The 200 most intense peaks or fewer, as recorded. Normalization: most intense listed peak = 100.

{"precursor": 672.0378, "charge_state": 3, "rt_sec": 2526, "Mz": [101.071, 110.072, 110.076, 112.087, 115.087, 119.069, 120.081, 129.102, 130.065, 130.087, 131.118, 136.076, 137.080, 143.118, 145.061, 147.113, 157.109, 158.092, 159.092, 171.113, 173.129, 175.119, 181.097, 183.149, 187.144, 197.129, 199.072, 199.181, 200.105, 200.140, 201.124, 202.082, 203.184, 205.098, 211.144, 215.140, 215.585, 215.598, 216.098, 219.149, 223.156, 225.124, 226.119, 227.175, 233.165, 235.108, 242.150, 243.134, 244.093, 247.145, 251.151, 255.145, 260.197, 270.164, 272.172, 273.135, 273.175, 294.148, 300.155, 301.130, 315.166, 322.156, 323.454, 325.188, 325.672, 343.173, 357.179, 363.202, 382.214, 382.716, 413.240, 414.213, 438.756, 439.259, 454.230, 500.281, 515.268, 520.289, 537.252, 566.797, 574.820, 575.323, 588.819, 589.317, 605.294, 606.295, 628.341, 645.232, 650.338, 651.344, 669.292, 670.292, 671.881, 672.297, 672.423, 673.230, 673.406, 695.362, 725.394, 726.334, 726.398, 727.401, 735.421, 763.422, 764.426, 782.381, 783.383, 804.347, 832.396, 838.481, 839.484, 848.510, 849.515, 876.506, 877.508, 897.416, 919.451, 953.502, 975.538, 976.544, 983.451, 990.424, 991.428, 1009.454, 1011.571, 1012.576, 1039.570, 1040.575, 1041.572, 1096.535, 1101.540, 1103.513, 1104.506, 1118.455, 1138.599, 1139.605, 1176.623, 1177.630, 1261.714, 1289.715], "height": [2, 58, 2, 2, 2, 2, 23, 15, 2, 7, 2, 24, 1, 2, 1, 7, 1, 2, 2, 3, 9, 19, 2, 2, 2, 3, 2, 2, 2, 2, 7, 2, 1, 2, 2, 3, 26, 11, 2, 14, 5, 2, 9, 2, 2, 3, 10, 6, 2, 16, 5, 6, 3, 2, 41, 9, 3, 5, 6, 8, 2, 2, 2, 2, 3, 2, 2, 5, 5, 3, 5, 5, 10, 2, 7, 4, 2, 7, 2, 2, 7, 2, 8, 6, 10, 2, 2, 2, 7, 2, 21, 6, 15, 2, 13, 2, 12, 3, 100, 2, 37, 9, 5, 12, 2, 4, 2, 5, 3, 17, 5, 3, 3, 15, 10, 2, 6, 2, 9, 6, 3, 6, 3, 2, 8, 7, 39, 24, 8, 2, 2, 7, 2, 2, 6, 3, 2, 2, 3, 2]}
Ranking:
  ARDHGLLIYHIPQVEPR, probability 0.99
Modifications: none
Elemental formula: C91H144N28O24
Cleavages seen: 12 of 16
Source protein: Small ribosomal subunit protein mS40 (MRPS18B, Q9Y676)
Residues: 157-173
Protein's organism: Homo sapiens
Stretches of unproven order: A1-D3, H4-G5, V14-E15
Identified fragments: 101.07 = immonium Q, 110.07 = immonium H, 112.09 = immonium R-NH3, 136.08 = immonium Y, 137.08 = immonium Y M+1, 143.12 = int GL-CO, 157.11 = y1-H2O+, 158.09 = y1-NH3+, 171.11 = int GL, 175.12 = y1+, 183.15 = int IP-CO, 199.18 = int LL-CO, 211.14 = int IP, 223.16 = int HI-CO, 226.12 = int PQ, 227.18 = int LL, 251.15 = int HI, 255.15 = y2-NH3+, 272.17 = y2+, 273.14 = int YH-CO, 273.18 = y2+ M+1, 301.13 = int YH, 325.19 = int PQV, 325.67 = b6++, 343.17 = b3+, 357.18 = int QVE, 363.20 = y6++, 382.21 = b7++, 382.72 = b7++ M+1, 414.21 = int IYH, 438.76 = b8++, 439.26 = b8++ M+1, 454.23 = int PQVE, 500.28 = y4+, 520.29 = b9++, 537.25 = b5+, 588.82 = b10++, 589.32 = b10++ M+1, 628.34 = y5+, 650.34 = b6+, 651.34 = b6+ M+1, 725.39 = y6+, 726.40 = y6+ M+1, 727.40 = y6+ M+2, 763.42 = b7+, 764.43 = b7+ M+1, 838.48 = y7+, 839.48 = y7+ M+1, 848.51 = a8+, 849.52 = a8+ M+1, 876.51 = b8+, 877.51 = b8+ M+1, 975.54 = y8+, 976.54 = y8+ M+1, 1011.57 = a9+, 1012.58 = a9+ M+1, 1039.57 = b9+, 1040.58 = b9+ M+1, 1041.57 = b9+ M+2, 1138.60 = y9+, 1139.61 = y9+ M+1, 1176.62 = b10+, 1177.63 = b10+ M+1, 1261.71 = a11+, 1289.72 = b11+
Probably mixed in: VFISNIPYDM[+15.9949]K, charge 2, m/z 671.84; its peaks: 147.11 = y1+, 247.15 = b2+, 294.15 = y2+, 669.29 = y5+, 782.38 = y6+, 983.45 = y8+, 1096.54 = y9+

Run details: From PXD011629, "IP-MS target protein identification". Sample details: material: SDS-PAGE gel band of immunoprecipitate; treatment: immunoprecipitation with monoclonal antibody; extract: antibody pull-down, in-gel digest. Proteolysis was carried out with trypsin. MS/MS fragmentation: HCD.